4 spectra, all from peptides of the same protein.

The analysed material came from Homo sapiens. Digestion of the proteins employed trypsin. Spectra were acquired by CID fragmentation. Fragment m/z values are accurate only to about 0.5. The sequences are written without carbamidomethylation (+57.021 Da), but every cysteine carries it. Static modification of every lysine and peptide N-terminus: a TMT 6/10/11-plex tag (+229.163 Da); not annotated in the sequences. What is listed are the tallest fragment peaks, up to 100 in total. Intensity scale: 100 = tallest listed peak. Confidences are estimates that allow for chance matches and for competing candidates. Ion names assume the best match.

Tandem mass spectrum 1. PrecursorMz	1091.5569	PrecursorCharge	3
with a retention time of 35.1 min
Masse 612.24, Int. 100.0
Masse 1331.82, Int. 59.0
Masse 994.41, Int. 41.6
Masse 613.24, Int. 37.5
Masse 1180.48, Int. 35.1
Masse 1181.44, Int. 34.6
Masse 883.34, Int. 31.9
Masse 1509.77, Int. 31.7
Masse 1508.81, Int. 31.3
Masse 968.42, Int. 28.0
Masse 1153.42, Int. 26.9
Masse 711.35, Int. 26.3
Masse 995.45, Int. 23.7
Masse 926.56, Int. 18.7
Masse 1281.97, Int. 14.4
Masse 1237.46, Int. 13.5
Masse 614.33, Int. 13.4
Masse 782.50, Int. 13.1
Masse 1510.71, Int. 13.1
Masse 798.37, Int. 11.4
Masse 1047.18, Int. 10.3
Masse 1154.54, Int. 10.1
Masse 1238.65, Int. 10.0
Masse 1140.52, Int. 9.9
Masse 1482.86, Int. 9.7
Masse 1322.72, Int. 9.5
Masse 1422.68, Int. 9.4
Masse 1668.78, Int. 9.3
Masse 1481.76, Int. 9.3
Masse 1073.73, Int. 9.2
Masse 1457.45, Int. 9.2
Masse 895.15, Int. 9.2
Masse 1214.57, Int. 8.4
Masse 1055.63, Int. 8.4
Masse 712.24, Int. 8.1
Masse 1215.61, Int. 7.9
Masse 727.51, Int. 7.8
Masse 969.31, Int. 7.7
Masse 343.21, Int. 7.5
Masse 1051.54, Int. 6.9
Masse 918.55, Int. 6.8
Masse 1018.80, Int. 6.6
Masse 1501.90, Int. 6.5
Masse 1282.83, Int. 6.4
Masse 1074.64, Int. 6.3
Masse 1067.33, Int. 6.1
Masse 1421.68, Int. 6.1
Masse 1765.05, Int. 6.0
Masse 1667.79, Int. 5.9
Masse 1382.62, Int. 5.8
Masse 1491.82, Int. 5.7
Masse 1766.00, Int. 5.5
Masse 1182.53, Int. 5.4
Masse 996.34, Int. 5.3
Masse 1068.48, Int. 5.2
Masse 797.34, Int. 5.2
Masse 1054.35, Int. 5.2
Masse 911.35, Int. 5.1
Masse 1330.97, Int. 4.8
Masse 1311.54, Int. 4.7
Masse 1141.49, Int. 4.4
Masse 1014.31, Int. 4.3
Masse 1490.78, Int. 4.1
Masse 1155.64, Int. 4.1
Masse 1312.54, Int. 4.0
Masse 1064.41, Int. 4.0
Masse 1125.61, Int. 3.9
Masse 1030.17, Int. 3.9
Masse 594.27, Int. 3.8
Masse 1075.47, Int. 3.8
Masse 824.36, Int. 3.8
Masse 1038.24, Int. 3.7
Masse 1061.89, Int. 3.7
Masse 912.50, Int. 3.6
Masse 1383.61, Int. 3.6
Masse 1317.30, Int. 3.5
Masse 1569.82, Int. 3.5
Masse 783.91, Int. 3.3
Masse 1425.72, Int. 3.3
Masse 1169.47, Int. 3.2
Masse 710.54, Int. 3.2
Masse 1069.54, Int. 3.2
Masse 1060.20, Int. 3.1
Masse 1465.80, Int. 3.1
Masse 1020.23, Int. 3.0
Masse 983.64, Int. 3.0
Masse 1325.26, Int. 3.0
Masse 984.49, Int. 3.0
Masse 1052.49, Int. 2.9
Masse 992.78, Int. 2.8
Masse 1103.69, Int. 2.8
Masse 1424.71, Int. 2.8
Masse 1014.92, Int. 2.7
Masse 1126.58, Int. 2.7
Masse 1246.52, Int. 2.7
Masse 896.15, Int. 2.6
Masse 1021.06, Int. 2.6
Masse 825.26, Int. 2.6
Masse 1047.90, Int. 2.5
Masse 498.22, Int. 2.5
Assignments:
y3 343.21
y6 612.24
y7 711.35
y8 782.50
y9 911.35
y10 968.42
y12 1214.57
y16 1667.79
y17++ 883.34
y18++ 926.56
y21++ 1047.18
y23++ 1140.52
b5 824.36
b7 994.41
b8 1051.54
b9 1180.48
b10 1237.46
b12 1421.68
b13 1508.81
b20++ 1153.42
b27++ 1465.80
y5-NH3 498.22
y6-H2O 594.27
y14-H2O 1424.71
y26++ or b23++ 1281.97
y6 isotope 613.24
y7 isotope 712.24
b5 isotope 825.26
y9 isotope 912.50
y10 isotope 969.31
b7 isotope 995.45
b8 isotope 1052.49
y12 isotope 1215.61
b10 isotope 1238.65
b13 isotope 1509.77
Peptide call: MSVYNAVGEGPSSPPQEVFVGEAVPTAAPR (99%)

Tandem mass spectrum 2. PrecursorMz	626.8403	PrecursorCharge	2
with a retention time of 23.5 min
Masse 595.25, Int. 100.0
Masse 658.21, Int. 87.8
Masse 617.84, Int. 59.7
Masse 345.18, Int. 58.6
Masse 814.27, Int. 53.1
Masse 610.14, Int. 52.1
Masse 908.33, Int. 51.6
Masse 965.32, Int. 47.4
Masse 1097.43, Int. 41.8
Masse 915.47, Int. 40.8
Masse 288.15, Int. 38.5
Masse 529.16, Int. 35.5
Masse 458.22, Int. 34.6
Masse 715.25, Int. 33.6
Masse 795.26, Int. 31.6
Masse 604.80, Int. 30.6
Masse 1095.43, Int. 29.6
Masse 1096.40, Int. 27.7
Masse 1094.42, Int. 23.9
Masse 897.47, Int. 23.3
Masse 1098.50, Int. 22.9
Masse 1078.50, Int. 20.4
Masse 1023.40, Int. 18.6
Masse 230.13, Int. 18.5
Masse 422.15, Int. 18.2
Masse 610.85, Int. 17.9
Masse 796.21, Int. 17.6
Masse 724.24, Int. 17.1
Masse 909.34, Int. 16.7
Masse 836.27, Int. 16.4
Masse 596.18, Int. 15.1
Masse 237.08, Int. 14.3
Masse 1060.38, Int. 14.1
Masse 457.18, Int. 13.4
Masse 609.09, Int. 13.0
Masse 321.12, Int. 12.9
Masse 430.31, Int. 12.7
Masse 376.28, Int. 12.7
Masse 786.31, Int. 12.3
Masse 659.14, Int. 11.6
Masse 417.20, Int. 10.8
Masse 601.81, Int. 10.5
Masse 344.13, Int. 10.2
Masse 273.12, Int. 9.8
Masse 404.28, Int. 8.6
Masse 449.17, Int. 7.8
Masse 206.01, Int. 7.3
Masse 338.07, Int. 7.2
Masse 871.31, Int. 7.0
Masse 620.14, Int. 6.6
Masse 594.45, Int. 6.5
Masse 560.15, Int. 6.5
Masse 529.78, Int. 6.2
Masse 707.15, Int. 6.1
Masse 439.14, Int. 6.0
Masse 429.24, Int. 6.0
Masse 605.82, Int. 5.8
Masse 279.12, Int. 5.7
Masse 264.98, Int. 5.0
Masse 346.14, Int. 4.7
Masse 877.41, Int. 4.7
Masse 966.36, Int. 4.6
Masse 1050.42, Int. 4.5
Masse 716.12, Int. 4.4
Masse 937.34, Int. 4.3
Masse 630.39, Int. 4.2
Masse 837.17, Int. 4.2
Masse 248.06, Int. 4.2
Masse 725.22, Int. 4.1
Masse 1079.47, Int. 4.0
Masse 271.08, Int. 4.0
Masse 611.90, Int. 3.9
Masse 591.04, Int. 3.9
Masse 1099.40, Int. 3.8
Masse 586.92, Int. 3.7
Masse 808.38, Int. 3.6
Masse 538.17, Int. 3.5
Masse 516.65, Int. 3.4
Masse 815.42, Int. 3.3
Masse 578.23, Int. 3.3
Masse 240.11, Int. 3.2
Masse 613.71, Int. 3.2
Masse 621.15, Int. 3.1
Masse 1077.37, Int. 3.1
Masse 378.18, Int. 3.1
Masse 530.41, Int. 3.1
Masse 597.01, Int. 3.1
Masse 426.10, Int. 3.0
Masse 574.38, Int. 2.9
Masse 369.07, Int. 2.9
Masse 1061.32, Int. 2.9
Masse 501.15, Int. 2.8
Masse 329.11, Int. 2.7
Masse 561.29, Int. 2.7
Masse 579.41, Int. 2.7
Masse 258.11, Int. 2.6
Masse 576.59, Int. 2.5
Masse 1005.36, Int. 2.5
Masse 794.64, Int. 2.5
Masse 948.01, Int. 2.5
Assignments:
y2 338.07
y3 439.14
y4 538.17
y5 595.25
y6 724.24
y7 795.26
y8 908.33
b1 345.18
b2 458.22
b3 529.16
b4 658.21
b5 715.25
b6 814.27
b7 915.47
b8 1078.50
y2-NH3 321.12
y3-NH3 422.15
y5-NH3 578.23
b8-H2O 1060.38
a2 430.31
a3 501.15
a6 786.31
a8 1050.42
precursor-H2O++ 617.84
y5 isotope 596.18
b4 isotope 659.14
b5 isotope 716.12
y6 isotope 725.22
y7 isotope 796.21
b6 isotope 815.42
y8 isotope 909.34
b8-H2O isotope 1061.32
b8 isotope 1079.47
Peptide call: DLAEGVTYR (99%)

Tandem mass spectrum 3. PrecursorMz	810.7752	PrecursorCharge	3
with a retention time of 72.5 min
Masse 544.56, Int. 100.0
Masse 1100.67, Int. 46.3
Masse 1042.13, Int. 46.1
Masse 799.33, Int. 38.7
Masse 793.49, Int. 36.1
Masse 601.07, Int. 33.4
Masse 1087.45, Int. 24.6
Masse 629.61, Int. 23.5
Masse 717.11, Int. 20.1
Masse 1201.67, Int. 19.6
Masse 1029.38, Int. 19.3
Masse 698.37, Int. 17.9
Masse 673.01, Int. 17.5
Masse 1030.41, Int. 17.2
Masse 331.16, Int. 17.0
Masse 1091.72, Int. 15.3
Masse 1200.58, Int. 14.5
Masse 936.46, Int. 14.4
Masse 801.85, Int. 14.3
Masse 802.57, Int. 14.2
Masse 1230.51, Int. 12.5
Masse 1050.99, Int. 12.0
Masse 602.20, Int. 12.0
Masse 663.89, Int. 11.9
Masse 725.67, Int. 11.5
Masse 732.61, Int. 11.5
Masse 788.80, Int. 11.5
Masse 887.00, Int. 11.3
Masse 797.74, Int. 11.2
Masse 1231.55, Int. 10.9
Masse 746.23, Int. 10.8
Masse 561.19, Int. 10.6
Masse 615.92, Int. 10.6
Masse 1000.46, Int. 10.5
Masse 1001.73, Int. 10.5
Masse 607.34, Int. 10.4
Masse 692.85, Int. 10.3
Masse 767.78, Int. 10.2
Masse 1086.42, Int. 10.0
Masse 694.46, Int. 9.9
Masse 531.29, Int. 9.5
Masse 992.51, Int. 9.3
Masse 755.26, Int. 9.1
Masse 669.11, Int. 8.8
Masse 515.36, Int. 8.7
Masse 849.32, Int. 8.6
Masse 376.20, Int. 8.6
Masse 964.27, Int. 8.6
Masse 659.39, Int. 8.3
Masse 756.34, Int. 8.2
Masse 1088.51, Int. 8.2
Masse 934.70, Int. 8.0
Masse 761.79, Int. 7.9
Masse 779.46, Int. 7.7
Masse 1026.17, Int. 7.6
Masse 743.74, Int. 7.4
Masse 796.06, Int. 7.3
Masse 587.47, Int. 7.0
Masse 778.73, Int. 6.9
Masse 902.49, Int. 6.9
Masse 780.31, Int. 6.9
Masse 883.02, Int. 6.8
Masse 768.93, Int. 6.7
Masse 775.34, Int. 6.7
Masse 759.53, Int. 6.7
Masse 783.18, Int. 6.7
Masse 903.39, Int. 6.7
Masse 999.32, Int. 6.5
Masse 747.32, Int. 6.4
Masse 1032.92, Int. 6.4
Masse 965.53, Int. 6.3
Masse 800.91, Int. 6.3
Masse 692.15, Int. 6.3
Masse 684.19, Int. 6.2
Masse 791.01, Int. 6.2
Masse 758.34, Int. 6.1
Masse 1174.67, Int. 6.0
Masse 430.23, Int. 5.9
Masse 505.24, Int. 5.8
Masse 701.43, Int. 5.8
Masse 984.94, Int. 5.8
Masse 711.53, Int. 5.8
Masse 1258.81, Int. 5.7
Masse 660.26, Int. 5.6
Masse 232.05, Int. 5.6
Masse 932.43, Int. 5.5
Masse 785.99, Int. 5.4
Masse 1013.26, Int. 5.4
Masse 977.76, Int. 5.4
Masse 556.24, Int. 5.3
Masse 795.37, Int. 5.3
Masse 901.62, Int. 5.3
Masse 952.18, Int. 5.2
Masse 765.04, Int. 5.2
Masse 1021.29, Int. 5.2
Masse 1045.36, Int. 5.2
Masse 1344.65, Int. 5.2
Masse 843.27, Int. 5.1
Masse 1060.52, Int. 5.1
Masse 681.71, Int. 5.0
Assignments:
y2 232.05
y3 331.16
y4 430.23
y5 531.29
y6 659.39
y7 746.23
y8 932.43
y9 1029.38
y9++ 515.36
y10 1086.42
y11++ 587.47
y12 1230.51
y12++ 615.92
y15++ 765.04
b3 556.24
b4 684.19
b5 755.26
b6 902.49
b8 1087.45
b8++ 544.56
b9 1200.58
b9++ 601.07
b10++ 629.61
b11 1344.65
b11++ 673.01
b12++ 701.43
y7 isotope 747.32
b8 isotope 1088.51
y12 isotope 1231.55
Peptide call: VQVQAFNAIGSGPWSQTVVGR (99%)

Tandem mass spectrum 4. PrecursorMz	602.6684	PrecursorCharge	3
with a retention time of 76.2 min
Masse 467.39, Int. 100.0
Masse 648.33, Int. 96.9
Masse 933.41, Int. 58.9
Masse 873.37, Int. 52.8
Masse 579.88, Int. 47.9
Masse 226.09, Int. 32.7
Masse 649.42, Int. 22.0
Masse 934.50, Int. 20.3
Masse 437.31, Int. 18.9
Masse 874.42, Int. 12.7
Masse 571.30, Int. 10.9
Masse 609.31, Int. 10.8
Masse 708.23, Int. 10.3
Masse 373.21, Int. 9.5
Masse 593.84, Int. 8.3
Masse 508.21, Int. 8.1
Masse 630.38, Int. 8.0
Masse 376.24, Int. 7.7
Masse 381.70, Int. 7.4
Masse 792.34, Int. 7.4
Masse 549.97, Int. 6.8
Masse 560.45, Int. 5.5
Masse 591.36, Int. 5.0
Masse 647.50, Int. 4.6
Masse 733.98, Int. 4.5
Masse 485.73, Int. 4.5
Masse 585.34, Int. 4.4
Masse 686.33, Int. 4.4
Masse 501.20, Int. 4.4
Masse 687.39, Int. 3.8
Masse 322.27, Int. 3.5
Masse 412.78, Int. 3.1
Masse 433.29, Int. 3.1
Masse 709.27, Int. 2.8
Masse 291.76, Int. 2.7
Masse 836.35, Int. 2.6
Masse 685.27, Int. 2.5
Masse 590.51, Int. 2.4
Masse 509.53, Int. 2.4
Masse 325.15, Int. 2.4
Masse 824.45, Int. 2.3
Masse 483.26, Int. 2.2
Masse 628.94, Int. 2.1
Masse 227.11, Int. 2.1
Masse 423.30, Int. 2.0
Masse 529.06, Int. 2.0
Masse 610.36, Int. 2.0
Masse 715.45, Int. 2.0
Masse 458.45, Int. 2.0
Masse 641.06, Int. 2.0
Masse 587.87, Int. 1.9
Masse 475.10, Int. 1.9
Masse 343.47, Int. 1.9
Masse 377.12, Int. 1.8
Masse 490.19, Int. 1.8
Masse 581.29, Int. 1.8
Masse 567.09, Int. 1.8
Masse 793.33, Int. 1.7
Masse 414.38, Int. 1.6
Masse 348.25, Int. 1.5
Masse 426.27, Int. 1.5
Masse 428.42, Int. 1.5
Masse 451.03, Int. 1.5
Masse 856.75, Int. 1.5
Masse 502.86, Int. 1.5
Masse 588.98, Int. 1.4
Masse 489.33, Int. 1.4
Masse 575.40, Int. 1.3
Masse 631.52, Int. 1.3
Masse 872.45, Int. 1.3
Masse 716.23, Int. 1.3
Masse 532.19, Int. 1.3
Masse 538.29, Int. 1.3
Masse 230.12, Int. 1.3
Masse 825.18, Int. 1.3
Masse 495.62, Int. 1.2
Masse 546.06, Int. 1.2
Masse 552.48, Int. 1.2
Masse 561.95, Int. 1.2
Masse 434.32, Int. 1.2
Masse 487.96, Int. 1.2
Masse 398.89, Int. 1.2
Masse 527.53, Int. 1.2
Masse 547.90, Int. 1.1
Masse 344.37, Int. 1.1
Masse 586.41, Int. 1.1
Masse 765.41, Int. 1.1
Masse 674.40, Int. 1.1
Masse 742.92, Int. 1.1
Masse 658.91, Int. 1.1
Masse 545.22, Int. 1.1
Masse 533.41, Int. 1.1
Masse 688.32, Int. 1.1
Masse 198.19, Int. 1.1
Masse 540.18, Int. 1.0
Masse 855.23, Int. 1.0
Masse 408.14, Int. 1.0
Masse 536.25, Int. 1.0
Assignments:
y2 322.27
y3 508.21
y4 609.31
y5 708.23
y6 836.35
y7 933.41
y7++ 467.39
y9++ 579.88
b3 501.20
b4 648.33
b5++ 373.21
b6 873.37
b6++ 437.31
b7++ 485.73
b3-H2O 483.26
b4-H2O 630.38
y9-NH3++ or y9-H2O++ 571.30
y4 isotope 610.36
b4-H2O isotope 631.52
b4 isotope 649.42
y5 isotope 709.27
b6 isotope 874.42
y7 isotope 934.50
Peptide call: IASFPQPQVTWFR (99%)

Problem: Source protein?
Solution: Protein sidekick-2 (SDK2, Q58EX2).